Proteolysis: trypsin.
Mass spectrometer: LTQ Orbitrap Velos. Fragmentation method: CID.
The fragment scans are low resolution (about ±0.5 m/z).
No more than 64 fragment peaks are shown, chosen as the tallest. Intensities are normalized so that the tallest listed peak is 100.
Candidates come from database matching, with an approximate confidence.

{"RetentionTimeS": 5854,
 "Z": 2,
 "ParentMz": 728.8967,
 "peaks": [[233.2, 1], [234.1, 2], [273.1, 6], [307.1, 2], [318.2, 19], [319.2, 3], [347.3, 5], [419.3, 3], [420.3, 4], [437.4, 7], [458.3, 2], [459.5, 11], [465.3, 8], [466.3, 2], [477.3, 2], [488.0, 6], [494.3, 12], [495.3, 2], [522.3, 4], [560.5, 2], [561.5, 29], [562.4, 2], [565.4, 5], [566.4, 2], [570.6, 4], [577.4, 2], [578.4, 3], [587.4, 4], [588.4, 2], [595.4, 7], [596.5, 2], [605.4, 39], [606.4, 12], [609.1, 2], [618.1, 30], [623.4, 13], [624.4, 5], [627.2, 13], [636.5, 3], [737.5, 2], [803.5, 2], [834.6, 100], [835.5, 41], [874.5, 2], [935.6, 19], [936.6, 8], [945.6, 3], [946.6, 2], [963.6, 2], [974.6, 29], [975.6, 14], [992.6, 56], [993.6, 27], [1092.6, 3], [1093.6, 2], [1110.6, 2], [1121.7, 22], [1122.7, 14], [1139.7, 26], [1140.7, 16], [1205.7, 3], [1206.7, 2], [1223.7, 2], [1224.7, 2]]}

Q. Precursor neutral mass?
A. It is 1455.779 Da, since (m/z − 1.00728) × 2 gives that value.

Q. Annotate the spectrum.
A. 834.6 is y8; 992.6 is y10; 835.5 is y8 isotope; 605.4 is b6-H2O; 618.1 is y12-H2O++; 974.6 is y10-H2O; 561.5 is y11-H2O++; 993.6 is y10 isotope; 1139.7 is y11; 1121.7 is y11-H2O; 318.2 is b3; 935.6 is y9; 1140.7 is y11 isotope; 627.2 is y12++; 623.4 is b6; 606.4 is b6-H2O isotope; 494.3 is y4; 459.5 is y9-H2O++; 465.3 is b4; 936.6 is y9 isotope; 595.4 is a6; 437.4 is a4; 565.4 is y5; 624.4 is b6 isotope; 347.3 is y3; 522.3 is b5; 570.6 is y11++; 945.6 is b10-H2O; 1205.7 is b12-H2O; 636.5 is y6; 1092.6 is b11-H2O; 495.3 is y4 isotope; 466.3 is b4 isotope; 1223.7 is b12; 874.5 is b9-H2O; 963.6 is b10; 234.1 is y2; 477.3 is y4-NH3; 1110.6 is b11; 803.5 is b8-H2O

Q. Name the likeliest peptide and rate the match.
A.
1. GFLFGTPTAAFLSK, probability 0.99

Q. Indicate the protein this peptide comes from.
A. Adenine phosphoribosyltransferase (apt, Q601D6, Mesomycoplasma hyopneumoniae), residues 59 to 72.

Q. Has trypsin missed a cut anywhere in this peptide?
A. It has none.

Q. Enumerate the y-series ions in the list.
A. y2, y3, y4, y5, y6, y8, y9, y10, y11 and y12.